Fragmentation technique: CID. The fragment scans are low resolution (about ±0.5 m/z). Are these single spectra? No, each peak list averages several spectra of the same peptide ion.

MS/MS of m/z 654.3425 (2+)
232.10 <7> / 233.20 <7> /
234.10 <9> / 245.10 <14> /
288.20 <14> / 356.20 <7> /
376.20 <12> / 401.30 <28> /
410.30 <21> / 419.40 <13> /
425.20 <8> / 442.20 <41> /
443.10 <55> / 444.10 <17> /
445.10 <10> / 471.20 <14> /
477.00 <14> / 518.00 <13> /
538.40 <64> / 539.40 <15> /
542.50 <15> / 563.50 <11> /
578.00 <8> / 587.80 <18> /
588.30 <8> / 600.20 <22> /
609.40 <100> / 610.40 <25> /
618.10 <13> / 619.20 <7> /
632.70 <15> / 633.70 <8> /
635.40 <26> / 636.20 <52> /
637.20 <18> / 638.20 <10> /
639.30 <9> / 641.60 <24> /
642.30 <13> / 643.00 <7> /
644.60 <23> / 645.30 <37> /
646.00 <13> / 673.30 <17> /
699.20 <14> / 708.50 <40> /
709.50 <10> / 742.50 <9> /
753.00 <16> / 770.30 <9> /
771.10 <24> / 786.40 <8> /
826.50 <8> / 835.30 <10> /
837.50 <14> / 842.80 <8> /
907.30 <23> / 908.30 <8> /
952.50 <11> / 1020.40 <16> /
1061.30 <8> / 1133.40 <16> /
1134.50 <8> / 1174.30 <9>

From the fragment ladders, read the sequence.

Given a precursor m/z of 654.3425 and a charge of 2+, the neutral mass equals 1306.670 Da.

y series | from C-terminus | start H2O + H+ (19.018):
y2 288.20: +269.18 = a gap, perhaps L/I + R
y3 401.30: +113.10 = L/I
y4 538.40: +137.10 = H
y5 609.40: +71.00 = A
y6 708.50: +99.10 = V
y7 837.50: +129.00 = E
y8 952.50: +115.00 = D
MH+ exceeds the last y ion by 355.18, corresponding to a stretch that the mass alone does not identify

b ladder (N-terminus first), start = proton (1.007):
b? 356.20: +355.19 = a stretch that the mass alone does not identify
b? 471.20: +115.00 = D
b? 600.20: +129.00 = E
b? 699.20: +99.00 = V
b? 770.30: +71.10 = A
b? 907.30: +137.00 = H
b? 1020.40: +113.10 = L/I
b? 1133.40: +113.00 = L/I
Last b -> MH+ - H2O (whole peptide): 156.27 = R

Sequence with mass gaps: [355.19]DEVAHLLR. Mass does not tell L from I, so L stands for either.

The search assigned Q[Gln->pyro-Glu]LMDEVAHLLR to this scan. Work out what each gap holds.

355.19 Da is Q[Gln->pyro-Glu]LM, whose residues add up to 355.157.
The whole peptide comes to 1306.670 Da, against 1306.670 measured.

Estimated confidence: 99%
Ions assigned:
y2 288.20
y3 401.30
y4 538.40
y5 609.40
y6 708.50
y7 837.50
y7++ 419.40
y8 952.50
y8++ 477.00
y9++ 542.50
b3 356.20
b4 471.20
b5 600.20
b6 699.20
b7 770.30
b8 907.30
b9 1020.40
b10 1133.40
a4 443.10
prec-H2O++ 645.30
y4 iso1 539.40
y5 iso1 610.40
y6 iso1 709.50
b8 iso1 908.30
b10 iso1 1134.50